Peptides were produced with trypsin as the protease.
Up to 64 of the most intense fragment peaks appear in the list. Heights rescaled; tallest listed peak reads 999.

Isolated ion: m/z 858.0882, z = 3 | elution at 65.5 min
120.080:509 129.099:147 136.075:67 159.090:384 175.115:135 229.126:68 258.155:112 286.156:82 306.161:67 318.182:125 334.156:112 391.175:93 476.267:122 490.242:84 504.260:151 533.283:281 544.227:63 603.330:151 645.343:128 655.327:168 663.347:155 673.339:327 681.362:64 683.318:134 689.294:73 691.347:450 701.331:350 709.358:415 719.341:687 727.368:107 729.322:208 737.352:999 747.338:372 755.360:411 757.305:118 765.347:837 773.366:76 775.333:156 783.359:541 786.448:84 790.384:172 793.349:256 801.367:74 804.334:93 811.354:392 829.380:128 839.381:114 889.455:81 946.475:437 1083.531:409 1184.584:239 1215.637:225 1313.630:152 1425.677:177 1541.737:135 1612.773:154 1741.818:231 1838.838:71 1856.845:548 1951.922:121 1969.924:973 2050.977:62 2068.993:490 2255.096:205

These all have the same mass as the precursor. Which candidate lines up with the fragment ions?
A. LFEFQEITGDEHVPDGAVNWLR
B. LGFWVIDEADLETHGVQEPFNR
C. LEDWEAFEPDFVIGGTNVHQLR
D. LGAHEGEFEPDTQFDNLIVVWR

Option B.

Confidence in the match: 99%
Interpreted peaks:
| m/z | ion |
|---|---|
| 533.283 | y4 |
| 790.384 | y6 |
| 889.455 | y7 |
| 946.475 | y8 |
| 1083.531 | y9 |
| 1184.584 | y10 |
| 1313.630 | y11 |
| 1541.737 | y13 |
| 1612.773 | y14 |
| 1741.818 | y15 |
| 1856.845 | y16 |
| 1969.924 | y17 |
| 2068.993 | y18 |
| 318.182 | b3 |
| 504.260 | b4 |
| 603.330 | b5 |
| 773.366 | y6-NH3 |
| 1838.838 | y16-H2O |
| 1951.922 | y17-H2O |
| 2050.977 | y18-H2O |
| 476.267 | a4 |
| 391.175 | internal GFW |
| 490.242 | internal GFWV |
| 120.080 | F immonium |
| 159.090 | W immonium |